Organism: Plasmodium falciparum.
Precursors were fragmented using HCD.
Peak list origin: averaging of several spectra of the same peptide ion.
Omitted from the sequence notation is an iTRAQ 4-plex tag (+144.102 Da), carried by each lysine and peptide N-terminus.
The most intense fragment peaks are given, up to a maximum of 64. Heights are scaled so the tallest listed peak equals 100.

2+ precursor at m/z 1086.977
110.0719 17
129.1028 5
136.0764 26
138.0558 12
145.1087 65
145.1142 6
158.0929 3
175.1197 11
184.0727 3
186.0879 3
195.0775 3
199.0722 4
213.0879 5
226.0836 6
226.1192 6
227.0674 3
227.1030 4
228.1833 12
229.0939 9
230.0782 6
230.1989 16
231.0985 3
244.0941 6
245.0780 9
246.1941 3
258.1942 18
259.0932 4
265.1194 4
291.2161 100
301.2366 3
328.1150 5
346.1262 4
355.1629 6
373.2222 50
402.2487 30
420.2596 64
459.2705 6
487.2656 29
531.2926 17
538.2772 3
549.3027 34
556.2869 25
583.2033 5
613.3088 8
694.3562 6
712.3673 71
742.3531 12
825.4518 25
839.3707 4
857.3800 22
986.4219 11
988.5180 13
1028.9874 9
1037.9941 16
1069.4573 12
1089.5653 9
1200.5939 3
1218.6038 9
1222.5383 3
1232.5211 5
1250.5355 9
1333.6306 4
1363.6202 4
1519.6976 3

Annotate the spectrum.
- y1+, 291.2161
- y2+, 420.2596
- y3+, 549.3027
- y4+, 712.3673
- y5+, 825.4518
- y6+, 988.5180
- y7+, 1089.5653
- y8+, 1218.6038
- y9+, 1333.6306
- y11+, 1519.6976
- b1+, 258.1942
- b2+, 373.2222
- b3+, 487.2656
- y2-H2O+, 402.2487
- y3-H2O+, 531.2926
- y4-H2O+, 694.3562
- y8-H2O+, 1200.5939
- b4-H3PO4+, 556.2869
- b5-H3PO4+, 613.3088
- b6-H3PO4+, 742.3531
- b7-H3PO4+, 857.3800
- b8-H3PO4+, 986.4219
- b10-H3PO4+, 1250.5355
- b11-H3PO4+, 1363.6202
- a1+, 230.1989
- a3+, 459.2705
- p-H3PO4++, 1037.9941
- int. ET-H2O, 213.0879
- int. ED-H2O, 227.0674
- int. DN, 230.0782
- int. ET, 231.0985
- int. ED, 245.0780
- int. EE, 259.0932
- int. TY, 265.1194
- int. DET-H2O, 328.1150
- int. DET, 346.1262
- Y immonium, 136.0764
- whole tag, 145.1087

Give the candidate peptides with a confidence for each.
  IDNS(ph)GEDETYIYEEK	99%